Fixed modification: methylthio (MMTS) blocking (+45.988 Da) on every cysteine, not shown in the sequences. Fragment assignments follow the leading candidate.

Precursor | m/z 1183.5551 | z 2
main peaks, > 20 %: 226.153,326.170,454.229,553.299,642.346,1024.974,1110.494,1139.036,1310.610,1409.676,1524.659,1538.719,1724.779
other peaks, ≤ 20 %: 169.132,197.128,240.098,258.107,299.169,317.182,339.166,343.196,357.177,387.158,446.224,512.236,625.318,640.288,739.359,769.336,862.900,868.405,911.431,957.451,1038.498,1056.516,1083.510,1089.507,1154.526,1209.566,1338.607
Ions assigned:
y3 +QVA: 317.182
y4 +E: 446.224
y6 +PV: 642.346
y9 +EGE: 957.451
y10 +V: 1056.516
y20(2+): 1083.510
b10: 1154.526
b12 +GV: 1310.610
b13 +V: 1409.676
b14 +E: 1538.719
b16 +GE: 1724.779
b16(2+): 862.900
b17(2+) +P: 911.431
b20(2+) +VEQ: 1089.507
b21(2+) +V: 1139.036
y3-H2O: 299.169
y6-NH3: 625.318
y10-H2O: 1038.498
PV-CO internal: 169.132
PV internal: 197.128
PK internal: 226.153
EQ-H2O internal: 240.098
EQ internal: 258.107
EPV internal: 326.170
VEQ-H2O internal: 339.166
VEQ internal: 357.177
PVEQ internal: 454.229
PVEQV internal: 553.299
Rank 1: SLPKPEEEDEGVVEGEPVEQVA - 0.90
Modified residues: none | Precursor error: -9.1 ppm | Share of listed intensity explained: 81% | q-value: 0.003 | Source protein: Rab proteins geranylgeranyltransferase component A (HPBE_LOCUS4509, A0A3P7XTD1) | Residues: 430-451 | Taxon: Heligmosomoides polygyrus

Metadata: Biological source: Heligmosomoides polygyrus bakeri. Recorded for this sample: material: excretory-secretory products; time: L4 stage (6 days post infection). Protein cleavage by trypsin. Instrument: LTQ Orbitrap Elite.